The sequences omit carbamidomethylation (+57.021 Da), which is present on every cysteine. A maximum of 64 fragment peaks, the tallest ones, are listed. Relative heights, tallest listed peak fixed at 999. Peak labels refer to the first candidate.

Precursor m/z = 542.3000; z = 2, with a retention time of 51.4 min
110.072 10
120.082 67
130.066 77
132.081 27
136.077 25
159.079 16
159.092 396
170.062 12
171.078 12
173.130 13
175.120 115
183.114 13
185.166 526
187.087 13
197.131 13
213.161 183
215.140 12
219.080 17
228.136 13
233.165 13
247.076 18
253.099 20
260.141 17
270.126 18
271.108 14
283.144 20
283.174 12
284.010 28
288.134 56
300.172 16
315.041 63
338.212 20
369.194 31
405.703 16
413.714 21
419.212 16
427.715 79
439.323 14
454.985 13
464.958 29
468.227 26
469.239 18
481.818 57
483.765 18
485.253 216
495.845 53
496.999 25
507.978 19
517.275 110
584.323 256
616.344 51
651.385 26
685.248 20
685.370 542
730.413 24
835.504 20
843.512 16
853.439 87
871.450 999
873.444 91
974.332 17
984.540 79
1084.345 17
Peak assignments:
* 175.120 = y1 +R
* 485.253 = y3 +FY
* 584.323 = y4 +V
* 685.370 = y5 +T
* 871.450 = y6 +W
* 984.540 = y7 +L
* 213.161 = b2 +VL
* 468.227 = y3-NH3
* 853.439 = y6-H2O
* 427.715 = y6-NH3²⁺
* 483.765 = y7-H2O²⁺
* 185.166 = a2
* 260.141 = int(WT-CO)
* 270.126 = int(WT-H2O)
* 288.134 = int(WT)
* 300.172 = int(LW)
* 120.082 = imm F
* 136.077 = imm Y
* 159.092 = imm W
Best hit: VLWTVFYR (prob. 90%)
Modified residues: none
Chemical formula: C55H78N12O11
Calculated mass: 1082.5913 Da
Precursor mass error: -5.4 ppm
Bond coverage: 6 of 7
From protein: Carbonic anhydrase 14 (CA14, Q9ULX7)
Location: 225-232
Species: Homo sapiens
Neutral mass: 1082.585 Da

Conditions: In terms of species, the sample is from Homo sapiens. The fragmentation method was HCD.